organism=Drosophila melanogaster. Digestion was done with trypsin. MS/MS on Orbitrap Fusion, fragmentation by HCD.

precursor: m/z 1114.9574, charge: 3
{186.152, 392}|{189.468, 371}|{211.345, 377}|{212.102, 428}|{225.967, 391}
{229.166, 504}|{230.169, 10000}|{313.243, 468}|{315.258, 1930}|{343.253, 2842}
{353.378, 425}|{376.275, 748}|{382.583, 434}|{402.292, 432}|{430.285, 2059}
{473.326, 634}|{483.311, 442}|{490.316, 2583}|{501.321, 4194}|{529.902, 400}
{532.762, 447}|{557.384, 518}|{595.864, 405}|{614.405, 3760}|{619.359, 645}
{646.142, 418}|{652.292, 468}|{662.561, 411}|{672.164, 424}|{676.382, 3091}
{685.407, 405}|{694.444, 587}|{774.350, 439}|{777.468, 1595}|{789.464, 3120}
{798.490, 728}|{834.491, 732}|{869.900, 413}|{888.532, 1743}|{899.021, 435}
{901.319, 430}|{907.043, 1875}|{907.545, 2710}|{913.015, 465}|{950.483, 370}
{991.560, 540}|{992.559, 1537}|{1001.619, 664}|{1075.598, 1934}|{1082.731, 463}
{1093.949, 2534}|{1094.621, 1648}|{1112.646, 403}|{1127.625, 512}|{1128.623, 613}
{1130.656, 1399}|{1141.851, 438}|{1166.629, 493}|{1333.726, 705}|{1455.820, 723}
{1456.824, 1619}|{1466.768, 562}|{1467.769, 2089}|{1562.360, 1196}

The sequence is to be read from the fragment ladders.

Precursor record: m/z 1114.9574 | charge 3+ | neutral mass 3341.850 Da.

y ions, from the C-terminus, starting at water plus a proton (19.018):
y1 376.275: +357.257 = K(+229.16)
y? 490.316: +114.041 = a gap consistent with N, or G + G
y? 619.359: +129.043 = E
y? 676.382: +57.023 = G
y? 789.464: +113.082 = L/I
y? 888.532: +99.068 = V
y? 1001.619: +113.087 = L/I
y? 1130.656: +129.037 = E
y? 1455.820: +325.164 = a gap, not read here
Subtract the last y ion from the whole peptide (MH+): 1887.04 = a gap, not read here

The b ions, taken from the N-terminus, build up from a proton (1.007):
b1 343.253: +342.246 = L/I with the terminal +229.16
b2 430.285: +87.032 = S
b3 501.321: +71.036 = A
b4 614.405: +113.084 = L/I
b5 777.468: +163.063 = Y
b6 834.491: +57.023 = G
b8 992.559: +158.068 = tentatively A + S, or G + T, order unknown

Given the precursor mass, the b ion at 992.559 and the y ion at 1455.820 break bonds that are 895.49 apart: a gap, not read here

These singly charged ions give only part of the sequence: (tmt)-LSALYG[158.068][895.49][325.164]ELVLGE[114.041]K(tmt). Each L may be isoleucine.

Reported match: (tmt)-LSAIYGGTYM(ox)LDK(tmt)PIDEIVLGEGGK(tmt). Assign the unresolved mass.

158.068 Da is GT, whose residues add up to 158.069.
895.49 Da is YM(ox)LDK(tmt), whose residues add up to 895.468.
325.164 Da is PID, whose residues add up to 325.164.
114.041 Da is GG, whose residues add up to 114.043.
Total: 3341.840 Da calculated, 3341.850 Da from the precursor.

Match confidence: very strong
Labelled peaks: 230.169 (tag ion), 315.258 (a1), 343.253 (b1), 376.275 (y1), 402.292 (a2), 430.285 (b2), 473.326 (a3), 483.311 (b3-H2O), 490.316 (y3), 501.321 (b3), 614.405 (b4), 619.359 (y4), 676.382 (y5), 777.468 (b5), 789.464 (y6), 834.491 (b6), 888.532 (y7), 907.043 (y13^2+), 907.545 (y13^2+ iso1), 992.559 (b8), 1001.619 (y8), 1094.621 (y16^2+), 1112.646 (y9-H2O), 1130.656 (y9), 1455.820 (y12), 1466.768 (b12-CH4SO)